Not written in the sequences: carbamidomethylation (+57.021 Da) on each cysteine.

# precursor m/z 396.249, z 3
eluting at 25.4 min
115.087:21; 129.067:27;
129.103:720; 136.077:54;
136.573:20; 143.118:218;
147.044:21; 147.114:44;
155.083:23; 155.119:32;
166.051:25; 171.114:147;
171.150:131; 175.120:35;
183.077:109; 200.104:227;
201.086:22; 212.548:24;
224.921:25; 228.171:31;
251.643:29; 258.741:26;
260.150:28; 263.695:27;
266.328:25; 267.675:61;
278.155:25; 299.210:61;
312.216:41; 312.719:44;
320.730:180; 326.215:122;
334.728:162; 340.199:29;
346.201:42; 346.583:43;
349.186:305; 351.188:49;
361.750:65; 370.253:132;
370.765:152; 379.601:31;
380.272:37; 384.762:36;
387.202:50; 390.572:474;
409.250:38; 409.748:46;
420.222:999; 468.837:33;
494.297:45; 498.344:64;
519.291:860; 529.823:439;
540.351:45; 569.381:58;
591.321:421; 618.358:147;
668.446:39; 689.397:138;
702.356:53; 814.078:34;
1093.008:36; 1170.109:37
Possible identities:
1) KAAVKAVVASSR | high
PTMs: none
Explained intensity: 57%
Source protein: Calcium/calmodulin-dependent protein kinase type IV (CAMK4, Q16566)
Taxon: Homo sapiens
Precursor neutral mass: 1185.725 Da
Stretches of unproven order: A3-V4
Assigned peaks: 175.120: y1; 349.186: y3; 420.222: y4; 519.291: y5; 260.150: y5²⁺; 618.358: y6; 689.397: y7; 409.250: y8²⁺; 494.297: y10²⁺; 529.823: y11²⁺; 498.344: b5; 569.381: b6; 668.446: b7; 334.728: b7²⁺; 326.215: b7-NH3²⁺; 390.572: p-NH3³⁺; 143.118: int(AV-CO); 171.114: int(AV); 228.171: int(VK); 299.210: int(AVK)

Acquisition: Species sampled: Homo sapiens. The peptide ions were fragmented by HCD.